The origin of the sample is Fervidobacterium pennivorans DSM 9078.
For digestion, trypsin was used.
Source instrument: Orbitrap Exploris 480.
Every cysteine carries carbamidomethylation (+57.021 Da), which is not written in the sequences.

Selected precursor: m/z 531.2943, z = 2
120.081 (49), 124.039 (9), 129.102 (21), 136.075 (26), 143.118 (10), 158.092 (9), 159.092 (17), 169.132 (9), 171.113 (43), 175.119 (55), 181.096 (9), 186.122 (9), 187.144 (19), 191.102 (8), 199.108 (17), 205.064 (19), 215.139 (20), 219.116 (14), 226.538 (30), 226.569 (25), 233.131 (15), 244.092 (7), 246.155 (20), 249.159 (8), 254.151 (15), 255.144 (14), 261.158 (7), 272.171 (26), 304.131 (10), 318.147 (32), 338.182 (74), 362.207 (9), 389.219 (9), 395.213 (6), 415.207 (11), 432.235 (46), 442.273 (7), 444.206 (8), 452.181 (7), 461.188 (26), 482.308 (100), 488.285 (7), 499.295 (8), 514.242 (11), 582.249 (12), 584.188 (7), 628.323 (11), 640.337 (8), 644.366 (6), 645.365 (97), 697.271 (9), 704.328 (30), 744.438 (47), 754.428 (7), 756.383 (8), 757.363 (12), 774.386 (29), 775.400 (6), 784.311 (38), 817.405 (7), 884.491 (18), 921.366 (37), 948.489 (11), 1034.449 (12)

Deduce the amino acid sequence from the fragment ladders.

Neutral mass 1060.574 Da (precursor m/z 531.2943, 2+).

y-ion series, C-terminus onward, starting at 19.018 (water plus a proton):
y1 175.119: +156.101 = R
y2 272.171: +97.052 = P
y4 482.308: +210.137 = a gap that fits L/I + P (order open)
y5 645.365: +163.057 = Y
y6 744.438: +99.073 = V
y8 948.489: +204.051 = a gap that fits G + M(+15.99) (order open)
Subtract the last y ion from the whole peptide (MH+): 113.09 = L/I

b series, read from the N-terminus, starting from a proton (1.007):
b2 171.113: +170.106 = a gap that fits A + V, or G + L/I (order open)
b3 318.147: +147.034 = M(+15.99)

Given the precursor mass, the b ion at 171.113 and the y ion at 948.489 break bonds that are 57.01 apart: G

These singly charged ions give only part of the sequence: LGM(+15.99)VY[gap 210.137]PR. Mass does not tell L from I, so L stands for either.

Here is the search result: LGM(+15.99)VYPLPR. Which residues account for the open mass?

Gap 210.137 -> PL (210.137)
The peptide's calculated mass is 1060.574 Da.

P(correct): 99%
Peak annotations: {"136.075": "imm. Y", "143.118": "a2", "158.092": "y1-NH3", "171.113": "b2", "175.119": "y1", "254.151": "b3-CH4SO", "255.144": "y2-NH3", "272.171": "y2", "304.131": "internal GM(+15.99)V", "318.147": "b3", "482.308": "y4", "499.295": "parent-CH4SO^2", "645.365": "y5", "744.438": "y6", "948.489": "y8"}
Probable second peptide in the scan: M(+15.99)LKEEGIENVWAR (3+, m/z 530.94): y2 246.155, b3 389.219, y3 432.235, b6 704.328, y6 774.386, b7 817.405